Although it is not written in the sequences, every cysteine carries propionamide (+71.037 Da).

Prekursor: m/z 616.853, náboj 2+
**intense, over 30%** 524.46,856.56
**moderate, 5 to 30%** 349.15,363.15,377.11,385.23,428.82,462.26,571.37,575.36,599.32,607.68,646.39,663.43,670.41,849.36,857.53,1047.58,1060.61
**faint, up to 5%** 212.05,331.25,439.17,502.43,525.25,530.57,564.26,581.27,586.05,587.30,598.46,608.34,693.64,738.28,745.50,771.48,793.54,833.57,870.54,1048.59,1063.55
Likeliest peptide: ATGFPIALVSTR
Assignment confidence: firm
Molecular formula: C56H93N15O16
Intensity explained: 53%
Bond coverage: 7 of 11
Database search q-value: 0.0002
Residues whose order the peaks leave open: A1-T2, P5-I6, S10-R12
Peak annotations: b3-H2O at 212.05, a4 at 349.15, y3 at 363.15, b4 at 377.11, y8²⁺ at 428.82, y4 at 462.26, y9²⁺ at 502.43, y5 at 575.36, b6 at 587.30, parent-H2O²⁺ at 607.68, y6 at 646.39, b8 at 771.48, y8 at 856.56, y8 13C at 857.53, b9 at 870.54, y10 at 1060.61

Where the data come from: Conditions of this sample: run type: fraction series; organism: Methanosaeta and Candidatus Velamenicoccus archaeovorus (enrichment culture); material: cells; medium: methanogenic medium with limonene as carbon source; extract: 10 000 S pellet (10kS cells); fraction: gel slice 02. Proteolysis was carried out with trypsin. Instrument: LTQ Orbitrap Velos; fragmentation: CID. Fragment m/z values are accurate only to about 0.5.